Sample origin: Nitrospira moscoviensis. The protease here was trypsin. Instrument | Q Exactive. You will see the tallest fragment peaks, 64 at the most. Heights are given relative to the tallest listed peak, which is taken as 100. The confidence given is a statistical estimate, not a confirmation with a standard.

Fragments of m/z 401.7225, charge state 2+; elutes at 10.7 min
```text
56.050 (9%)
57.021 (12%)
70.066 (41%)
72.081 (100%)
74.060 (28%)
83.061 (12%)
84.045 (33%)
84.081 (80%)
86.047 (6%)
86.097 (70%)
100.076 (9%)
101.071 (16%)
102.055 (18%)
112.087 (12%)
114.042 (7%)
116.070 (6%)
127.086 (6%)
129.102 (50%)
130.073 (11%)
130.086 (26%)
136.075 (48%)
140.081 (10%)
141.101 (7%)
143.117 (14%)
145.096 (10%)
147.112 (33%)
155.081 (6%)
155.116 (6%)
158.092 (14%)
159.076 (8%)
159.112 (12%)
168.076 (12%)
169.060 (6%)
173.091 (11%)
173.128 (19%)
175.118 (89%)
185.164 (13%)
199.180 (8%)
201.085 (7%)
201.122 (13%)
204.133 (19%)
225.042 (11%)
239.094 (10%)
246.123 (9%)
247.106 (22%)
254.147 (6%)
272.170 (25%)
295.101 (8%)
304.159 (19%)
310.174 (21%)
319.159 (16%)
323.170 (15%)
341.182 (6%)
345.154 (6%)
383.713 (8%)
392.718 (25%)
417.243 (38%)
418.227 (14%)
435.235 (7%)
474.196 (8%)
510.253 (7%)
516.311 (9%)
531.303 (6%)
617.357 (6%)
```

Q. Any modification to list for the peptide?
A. None.

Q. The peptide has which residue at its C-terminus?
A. That is arginine (R).

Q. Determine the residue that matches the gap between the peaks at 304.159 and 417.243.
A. The separation is 113.084, consistent with leucine or isoleucine (L/I) at residue mass 113.084.

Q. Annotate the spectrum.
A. imm V 72.081, imm T 74.060, imm E-H2O 84.045, imm L/I 86.097, a1+ 101.071, imm E 102.055, imm R-NH3 112.087, a2+ 158.092, b2-H2O+ 168.076, b2-NH3+ 169.060, y1+ 175.118, y2+ 304.159, parent-H2O++ 392.718, y3+ 417.243, y4+ 516.311, y5+ 617.357

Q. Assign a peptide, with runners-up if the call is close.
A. QGTVLER
Assignment confidence: 99%

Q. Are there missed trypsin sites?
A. There are none.

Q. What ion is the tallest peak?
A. The signal at m/z 72.081 corresponds to imm V, namely the immonium ion of valine.